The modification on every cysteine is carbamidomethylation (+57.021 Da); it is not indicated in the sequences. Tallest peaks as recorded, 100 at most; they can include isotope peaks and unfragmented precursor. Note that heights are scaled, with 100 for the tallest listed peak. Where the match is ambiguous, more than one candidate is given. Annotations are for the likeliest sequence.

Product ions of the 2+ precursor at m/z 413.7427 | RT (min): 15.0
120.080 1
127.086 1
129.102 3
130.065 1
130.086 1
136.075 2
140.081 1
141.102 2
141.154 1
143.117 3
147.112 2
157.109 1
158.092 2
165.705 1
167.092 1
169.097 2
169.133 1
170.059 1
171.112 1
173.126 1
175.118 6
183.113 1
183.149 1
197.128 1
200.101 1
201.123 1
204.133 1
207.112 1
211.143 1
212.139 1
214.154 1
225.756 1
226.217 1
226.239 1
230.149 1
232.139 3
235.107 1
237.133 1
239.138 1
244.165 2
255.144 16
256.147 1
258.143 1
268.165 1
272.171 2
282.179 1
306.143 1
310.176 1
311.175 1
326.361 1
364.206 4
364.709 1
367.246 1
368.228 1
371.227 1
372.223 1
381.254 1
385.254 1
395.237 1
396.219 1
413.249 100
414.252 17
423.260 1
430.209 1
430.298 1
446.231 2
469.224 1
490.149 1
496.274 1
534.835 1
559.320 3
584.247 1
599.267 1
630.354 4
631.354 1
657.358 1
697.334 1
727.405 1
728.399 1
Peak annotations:
175.118 → y1
232.139 → y2
446.231 → y4
559.320 → y5
630.354 → y6
727.405 → y7
364.206 → y7(2+)
197.128 → b2
268.165 → b3
381.254 → b4
157.109 → y1-H2O
158.092 → y1-NH3
169.133 → a2
282.179 → int PAI
496.274 → int PAIVD
364.709 → y7(2+) isotope
631.354 → y6 isotope
Leading candidate: VPAIVDGR
Est. probability: 98%
Formula: C36H63N11O11
Theoretical neutral mass: 825.4709 Da
Mass error: -0.0 ppm
Matched intensity: 14%
Neutral mass: 825.471 Da
Order not shown by the fragments: V5-D6

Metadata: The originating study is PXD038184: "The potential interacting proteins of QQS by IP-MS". Taxonomy: Arabidopsis thaliana. Recorded for this sample: material: anthers; time: flower stage 12-15; extract: immunoprecipitate. Protease used: trypsin. The instrument in this experiment was LTQ; ions were fragmented by HCD.